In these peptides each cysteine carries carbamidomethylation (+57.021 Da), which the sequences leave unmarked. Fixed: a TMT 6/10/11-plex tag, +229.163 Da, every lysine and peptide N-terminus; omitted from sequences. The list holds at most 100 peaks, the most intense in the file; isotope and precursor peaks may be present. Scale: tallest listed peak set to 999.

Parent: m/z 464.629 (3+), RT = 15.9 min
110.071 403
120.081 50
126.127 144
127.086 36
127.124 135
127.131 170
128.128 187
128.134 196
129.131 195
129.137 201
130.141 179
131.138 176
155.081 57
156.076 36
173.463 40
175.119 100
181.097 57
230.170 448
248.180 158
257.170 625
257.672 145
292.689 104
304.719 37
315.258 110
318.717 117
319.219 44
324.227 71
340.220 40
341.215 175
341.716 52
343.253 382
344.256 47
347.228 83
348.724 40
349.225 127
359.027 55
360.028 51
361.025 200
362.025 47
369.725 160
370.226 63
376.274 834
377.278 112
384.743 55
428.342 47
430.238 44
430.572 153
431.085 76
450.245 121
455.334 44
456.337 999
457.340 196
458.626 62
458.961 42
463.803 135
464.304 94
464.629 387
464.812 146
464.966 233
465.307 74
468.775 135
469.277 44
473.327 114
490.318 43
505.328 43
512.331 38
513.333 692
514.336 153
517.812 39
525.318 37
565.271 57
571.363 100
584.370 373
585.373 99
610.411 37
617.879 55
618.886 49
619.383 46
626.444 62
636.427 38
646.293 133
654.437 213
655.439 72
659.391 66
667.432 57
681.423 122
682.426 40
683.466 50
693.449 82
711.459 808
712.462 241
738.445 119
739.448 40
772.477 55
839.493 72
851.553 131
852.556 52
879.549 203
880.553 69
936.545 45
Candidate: ILPTGPAHK
How sure: almost certain, 99%
PTMs: only the fixed ones
Explained intensity: 78%
Bonds covered: 8 of 8
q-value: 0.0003
Source protein: DUF676 domain-containing protein (CTHT_0033670, G0S5U7)
Protein's organism: Chaetomium thermophilum
Fragment ions: 376.274 y1 | 513.333 y2 | 257.170 y2^2+ | 584.370 y3 | 292.689 y3^2+ | 681.423 y4 | 341.215 y4^2+ | 738.445 y5 | 369.725 y5^2+ | 839.493 y6 | 936.545 y7 | 468.775 y7^2+ | 525.318 y8^2+ | 343.253 b1 | 456.337 b2 | 654.437 b4 | 711.459 b5 | 879.549 b7 | 636.427 b4-H2O | 693.449 b5-H2O | 315.258 a1 | 428.342 a2 | 626.444 a4 | 683.466 a5 | 851.553 a7 | 458.626 precursor-H2O^3+ | 464.629 precursor^3+ | 127.086 internal GP-CO | 155.081 internal GP | 110.071 H immonium | 230.170 whole tag | 126.127 tag reporter | 127.124 tag reporter | 127.131 tag reporter | 128.128 tag reporter | 128.134 tag reporter | 129.131 tag reporter | 129.137 tag reporter | 130.141 tag reporter | 131.138 tag reporter | 257.672 y2^2+ 13C | 341.716 y4^2+ 13C | 344.256 b1 13C | 370.226 y5^2+ 13C | 377.278 y1 13C | 457.340 b2 13C | 458.961 precursor-H2O^3+ 13C | 464.966 precursor^3+ 13C | 469.277 y7^2+ 13C | 514.336 y2 13C | 585.373 y3 13C | 655.439 b4 13C | 682.426 y4 13C | 712.462 b5 13C | 739.448 y5 13C | 852.556 a7 13C | 880.553 b7 13C

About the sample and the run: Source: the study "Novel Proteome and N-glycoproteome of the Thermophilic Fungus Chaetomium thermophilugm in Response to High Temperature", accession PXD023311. Sample from Thermochaetoides thermophila. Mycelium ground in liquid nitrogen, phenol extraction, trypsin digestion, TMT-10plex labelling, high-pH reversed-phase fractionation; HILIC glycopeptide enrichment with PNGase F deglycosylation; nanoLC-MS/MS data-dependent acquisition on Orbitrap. Experimental condition: strain: CGMCC 3.17990; material: mycelium; medium: CCM medium; time: 3 days growth; temperature: 30, 50 and 55 °C mixed in one TMT set; fraction: 7. Proteolysis: trypsin. Fragmentation was carried out by HCD, with Q Exactive Plus as the instrument.